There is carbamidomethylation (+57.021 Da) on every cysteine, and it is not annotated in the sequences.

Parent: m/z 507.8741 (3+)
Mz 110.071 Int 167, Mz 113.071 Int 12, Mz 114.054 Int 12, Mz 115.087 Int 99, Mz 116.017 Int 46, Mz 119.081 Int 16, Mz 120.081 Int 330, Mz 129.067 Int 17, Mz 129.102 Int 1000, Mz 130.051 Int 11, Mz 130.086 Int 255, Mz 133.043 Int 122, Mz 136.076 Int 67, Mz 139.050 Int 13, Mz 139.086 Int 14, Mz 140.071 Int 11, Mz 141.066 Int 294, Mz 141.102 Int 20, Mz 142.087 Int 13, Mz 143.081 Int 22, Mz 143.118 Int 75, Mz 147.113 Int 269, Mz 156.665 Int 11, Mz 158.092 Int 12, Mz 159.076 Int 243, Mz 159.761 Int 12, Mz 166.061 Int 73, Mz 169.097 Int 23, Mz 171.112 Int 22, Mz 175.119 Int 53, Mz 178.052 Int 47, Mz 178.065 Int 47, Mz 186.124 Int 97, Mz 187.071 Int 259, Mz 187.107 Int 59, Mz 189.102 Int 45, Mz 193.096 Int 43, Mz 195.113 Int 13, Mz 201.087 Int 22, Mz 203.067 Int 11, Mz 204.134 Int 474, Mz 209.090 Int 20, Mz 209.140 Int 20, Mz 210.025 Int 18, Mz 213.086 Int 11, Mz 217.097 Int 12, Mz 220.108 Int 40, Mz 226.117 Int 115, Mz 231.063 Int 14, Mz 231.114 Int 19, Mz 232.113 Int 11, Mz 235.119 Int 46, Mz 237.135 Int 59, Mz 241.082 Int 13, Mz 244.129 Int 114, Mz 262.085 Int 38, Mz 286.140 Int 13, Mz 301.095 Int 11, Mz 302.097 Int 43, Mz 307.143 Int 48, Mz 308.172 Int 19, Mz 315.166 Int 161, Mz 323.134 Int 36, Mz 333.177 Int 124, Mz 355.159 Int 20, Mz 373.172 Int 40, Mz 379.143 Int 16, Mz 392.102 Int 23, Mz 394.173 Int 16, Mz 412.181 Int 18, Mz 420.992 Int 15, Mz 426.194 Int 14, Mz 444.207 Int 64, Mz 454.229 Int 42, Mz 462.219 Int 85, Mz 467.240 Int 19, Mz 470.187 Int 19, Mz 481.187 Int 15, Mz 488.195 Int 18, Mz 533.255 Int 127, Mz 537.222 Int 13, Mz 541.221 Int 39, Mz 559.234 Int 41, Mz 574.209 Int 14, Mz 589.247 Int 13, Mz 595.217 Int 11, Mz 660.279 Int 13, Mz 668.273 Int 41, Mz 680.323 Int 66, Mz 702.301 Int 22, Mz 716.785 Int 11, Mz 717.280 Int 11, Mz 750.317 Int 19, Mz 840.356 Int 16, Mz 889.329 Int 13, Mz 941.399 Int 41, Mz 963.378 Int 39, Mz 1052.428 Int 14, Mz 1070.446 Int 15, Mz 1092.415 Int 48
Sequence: ADDKETCFAEEGK plus a sodium ion in place of a proton (+21.982 Da), site not determined
ID confidence: 90%
Protein: Albumin (ALB, P02768)
Peak identities:
- 147.113: y1+
- 204.134: y2+
- 333.177: y3+
- 462.219: y4+
- 533.255: y5+
- 680.323: y6+
- 840.356: y7+
- 941.399: y8+
- 1092.415: y9+
- 668.273: y11++
- 187.071: b2+
- 302.097: b3+
- 129.102: y1-H2O+
- 130.086: y1-NH3+
- 186.124: y2-H2O+
- 187.107: y2-NH3+
- 315.166: y3-H2O+
- 444.207: y4-H2O+
- 716.785: y12-H2O++
- 717.280: y12-NH3++
- 412.181: b4-H2O+
- 159.076: a2+
- 201.087: internal AE
- 203.067: internal DD-CO
- 231.063: internal DD
- 244.129: internal DK
- 262.085: internal TC
- 379.143: internal CFA
- 120.081: Imm-F
- 133.043: Imm-C(cam)

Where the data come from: The biological source of the sample is Homo sapiens. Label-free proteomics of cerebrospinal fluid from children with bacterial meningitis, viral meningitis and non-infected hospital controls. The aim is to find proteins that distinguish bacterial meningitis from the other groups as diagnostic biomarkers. Recorded for this sample: material: cerebrospinal fluid. Proteins were cut into peptides with trypsin. Acquired on Q Exactive. Note that fragments of known charge are reported as if singly charged.